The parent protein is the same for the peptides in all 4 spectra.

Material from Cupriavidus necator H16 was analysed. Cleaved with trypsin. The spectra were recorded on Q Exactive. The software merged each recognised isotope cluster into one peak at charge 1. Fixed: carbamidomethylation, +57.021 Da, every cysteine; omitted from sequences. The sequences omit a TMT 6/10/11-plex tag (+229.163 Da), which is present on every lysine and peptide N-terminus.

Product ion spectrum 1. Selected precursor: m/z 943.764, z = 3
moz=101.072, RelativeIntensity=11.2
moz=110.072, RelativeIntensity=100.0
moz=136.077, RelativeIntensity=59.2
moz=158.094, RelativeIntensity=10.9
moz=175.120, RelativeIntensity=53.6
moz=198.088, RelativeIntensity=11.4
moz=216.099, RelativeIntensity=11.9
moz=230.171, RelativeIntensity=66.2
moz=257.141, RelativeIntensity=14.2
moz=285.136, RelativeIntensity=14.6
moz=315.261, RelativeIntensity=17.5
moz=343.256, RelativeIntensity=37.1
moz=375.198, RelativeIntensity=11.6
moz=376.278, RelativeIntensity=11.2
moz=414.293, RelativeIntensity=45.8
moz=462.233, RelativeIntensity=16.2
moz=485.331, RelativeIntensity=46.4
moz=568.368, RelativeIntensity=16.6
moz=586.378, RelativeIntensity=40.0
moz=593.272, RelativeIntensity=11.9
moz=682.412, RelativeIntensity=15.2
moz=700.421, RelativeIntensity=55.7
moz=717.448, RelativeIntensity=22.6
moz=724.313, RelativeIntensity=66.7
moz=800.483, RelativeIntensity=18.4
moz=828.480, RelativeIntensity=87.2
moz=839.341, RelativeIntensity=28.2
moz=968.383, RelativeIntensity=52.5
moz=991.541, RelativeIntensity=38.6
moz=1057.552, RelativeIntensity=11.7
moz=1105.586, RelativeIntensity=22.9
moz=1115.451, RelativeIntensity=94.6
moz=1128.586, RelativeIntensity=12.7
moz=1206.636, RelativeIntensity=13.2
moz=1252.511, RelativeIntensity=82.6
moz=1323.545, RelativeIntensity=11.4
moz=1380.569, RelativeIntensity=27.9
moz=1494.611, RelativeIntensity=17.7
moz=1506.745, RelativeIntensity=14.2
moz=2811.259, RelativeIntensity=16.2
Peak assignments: immonium Q 101.072, immonium H 110.072, immonium Y 136.077, y1-NH3 158.094, y1 175.120, int(TN-H2O) 198.088, int(TN) 216.099, intact tag 230.171, int(HF-CO) 257.141, int(HF) 285.136, a1 315.261, b1 343.256, y3 375.198, b2 414.293, y4 462.233, b3 485.331, b4-H2O 568.368, b4 586.378, y5 593.272, b5-H2O 682.412, b5 700.421, y6 724.313, a6 800.483, b6 828.480, y7 839.341, y8 968.383, b7 991.541, b8 1105.586, y9 1115.451, b9 1206.636, y10 1252.511, y11 1323.545, y12 1380.569, y13 1494.611, b12 1506.745
Peptide matches:
* LAATNQYNTENGAHFEDMMSAER	high, 99%

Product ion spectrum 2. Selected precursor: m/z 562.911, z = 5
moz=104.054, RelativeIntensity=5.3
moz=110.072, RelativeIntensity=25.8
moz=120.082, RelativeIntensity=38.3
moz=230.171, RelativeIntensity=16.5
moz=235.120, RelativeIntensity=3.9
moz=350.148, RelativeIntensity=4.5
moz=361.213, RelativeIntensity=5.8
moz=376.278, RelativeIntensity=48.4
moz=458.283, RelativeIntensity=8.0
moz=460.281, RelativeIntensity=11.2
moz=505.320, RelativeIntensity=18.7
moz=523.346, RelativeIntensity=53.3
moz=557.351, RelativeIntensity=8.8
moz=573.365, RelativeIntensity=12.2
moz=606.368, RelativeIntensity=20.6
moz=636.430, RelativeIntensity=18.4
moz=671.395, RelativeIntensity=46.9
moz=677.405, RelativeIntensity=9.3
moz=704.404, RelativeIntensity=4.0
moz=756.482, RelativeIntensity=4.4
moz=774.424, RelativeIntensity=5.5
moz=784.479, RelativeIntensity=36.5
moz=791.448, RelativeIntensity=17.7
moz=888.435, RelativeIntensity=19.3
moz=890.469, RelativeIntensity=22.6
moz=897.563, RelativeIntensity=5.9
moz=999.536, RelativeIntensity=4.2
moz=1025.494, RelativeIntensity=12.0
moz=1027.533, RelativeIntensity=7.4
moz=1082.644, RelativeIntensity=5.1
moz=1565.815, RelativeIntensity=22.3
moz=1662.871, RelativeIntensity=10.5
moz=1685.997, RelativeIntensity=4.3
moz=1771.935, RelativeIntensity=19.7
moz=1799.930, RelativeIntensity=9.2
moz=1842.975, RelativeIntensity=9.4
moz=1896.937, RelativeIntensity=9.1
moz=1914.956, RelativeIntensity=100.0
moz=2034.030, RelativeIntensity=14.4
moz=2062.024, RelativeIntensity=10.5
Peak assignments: immonium M 104.054, immonium H 110.072, immonium F 120.082, intact tag 230.171, int(HP) 235.120, int(DHP) 350.148, b1 361.213, y1 376.278, b2 460.281, y2 523.346, b3 573.365, y3 636.430, b4 704.404, b6 890.469, a7 999.536, b7 1027.533, b12 1565.815, b13 1662.871, a14 1771.935, b14 1799.930, b15-H2O 1896.937, b15 1914.956, a16 2034.030, b16 2062.024
Peptide matches:
* MVLMADHPVRGEPHDFIIFK	high, 99%

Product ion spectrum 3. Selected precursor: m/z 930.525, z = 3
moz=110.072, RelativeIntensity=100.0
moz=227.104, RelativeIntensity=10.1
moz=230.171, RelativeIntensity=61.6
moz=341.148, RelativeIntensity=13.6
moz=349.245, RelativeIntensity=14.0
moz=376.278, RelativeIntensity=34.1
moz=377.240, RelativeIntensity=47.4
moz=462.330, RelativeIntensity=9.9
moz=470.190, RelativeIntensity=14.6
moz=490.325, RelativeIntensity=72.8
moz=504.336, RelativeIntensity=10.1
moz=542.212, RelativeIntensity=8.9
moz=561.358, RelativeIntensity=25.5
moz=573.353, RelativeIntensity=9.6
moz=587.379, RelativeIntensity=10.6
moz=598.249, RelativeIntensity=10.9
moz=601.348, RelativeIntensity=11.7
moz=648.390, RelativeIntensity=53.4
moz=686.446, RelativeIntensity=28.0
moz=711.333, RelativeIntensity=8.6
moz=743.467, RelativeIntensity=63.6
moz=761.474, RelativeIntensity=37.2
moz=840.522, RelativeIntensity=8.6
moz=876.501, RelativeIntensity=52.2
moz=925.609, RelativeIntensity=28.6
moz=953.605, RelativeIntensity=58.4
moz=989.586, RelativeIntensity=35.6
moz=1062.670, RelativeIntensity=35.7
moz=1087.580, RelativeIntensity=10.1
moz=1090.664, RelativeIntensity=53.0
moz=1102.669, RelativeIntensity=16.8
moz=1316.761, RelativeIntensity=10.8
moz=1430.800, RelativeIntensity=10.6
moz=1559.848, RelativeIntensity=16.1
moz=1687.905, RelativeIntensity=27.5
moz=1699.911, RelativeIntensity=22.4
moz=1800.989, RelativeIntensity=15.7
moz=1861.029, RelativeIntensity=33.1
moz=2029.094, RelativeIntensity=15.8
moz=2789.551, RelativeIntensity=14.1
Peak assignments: immonium H 110.072, int(PE) 227.104, intact tag 230.171, int(PEN) 341.148, a1 349.245, y1 376.278, b1 377.240, a2 462.330, int(PENE) 470.190, b2 490.325, y2 504.336, y3 561.358, b3 587.379, int(PENEQ) 598.249, int(PVGPLH) 601.348, y4 648.390, b4 686.446, int(PENEQL) 711.333, b5 743.467, y5 761.474, b6 840.522, y6 876.501, a7 925.609, b7 953.605, y7 989.586, a8 1062.670, b8 1090.664, y8 1102.669, b10 1316.761, b11 1430.800, b12 1559.848, b13 1687.905, y13 1699.911, b14 1800.989, b16 2029.094, precursor 2789.551
Peptide matches:
* FLPVGPLHPENEQLIDISGQK	high, 99%

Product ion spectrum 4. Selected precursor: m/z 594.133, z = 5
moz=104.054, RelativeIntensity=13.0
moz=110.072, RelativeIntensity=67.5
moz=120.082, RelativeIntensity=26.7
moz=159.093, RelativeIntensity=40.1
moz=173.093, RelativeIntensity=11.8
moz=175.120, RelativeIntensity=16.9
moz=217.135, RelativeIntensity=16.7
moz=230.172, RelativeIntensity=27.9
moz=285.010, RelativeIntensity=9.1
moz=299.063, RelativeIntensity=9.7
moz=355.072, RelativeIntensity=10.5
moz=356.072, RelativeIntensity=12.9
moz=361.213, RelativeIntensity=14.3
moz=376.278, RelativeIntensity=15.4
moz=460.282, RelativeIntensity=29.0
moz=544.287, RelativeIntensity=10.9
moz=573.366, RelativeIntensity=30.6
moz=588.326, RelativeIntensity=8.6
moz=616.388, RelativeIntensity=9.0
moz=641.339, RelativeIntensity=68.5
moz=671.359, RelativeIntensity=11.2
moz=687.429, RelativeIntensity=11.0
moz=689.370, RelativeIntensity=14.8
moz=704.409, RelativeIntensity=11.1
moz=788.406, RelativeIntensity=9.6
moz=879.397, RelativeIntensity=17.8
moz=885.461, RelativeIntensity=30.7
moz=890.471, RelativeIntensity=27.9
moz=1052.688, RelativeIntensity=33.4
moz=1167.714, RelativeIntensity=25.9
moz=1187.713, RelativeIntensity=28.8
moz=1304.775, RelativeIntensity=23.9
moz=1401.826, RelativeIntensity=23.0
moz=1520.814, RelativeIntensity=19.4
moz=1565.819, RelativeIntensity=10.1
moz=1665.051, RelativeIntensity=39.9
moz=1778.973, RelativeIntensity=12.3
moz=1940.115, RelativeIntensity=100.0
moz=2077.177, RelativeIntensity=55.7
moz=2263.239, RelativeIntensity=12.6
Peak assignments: immonium M 104.054, immonium H 110.072, immonium F 120.082, y1 175.120, intact tag 230.172, b1 361.213, b2 460.282, b3 573.366, b4 704.409, b6 890.471, y6 1052.688, y7 1167.714, y8 1304.775, y9 1401.826, b12 1565.819, y14 1940.115, y15 2077.177, y17 2263.239
Peptide matches:
* MVLMADHPVRGEPHDFIIFKR	high, 99%

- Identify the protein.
  Nitrous-oxide reductase (nosZ, Q59105).

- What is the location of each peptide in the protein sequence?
  LAATNQYNTENGAHFEDMMSAER (263-285), FLPVGPLHPENEQLIDISGQK (476-496), MVLMADHPVRGEPHDFIIFK (497-516), MVLMADHPVRGEPHDFIIFKR (497-517).

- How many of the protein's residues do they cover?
  The covered part amounts to 65 of 643 residues (10%).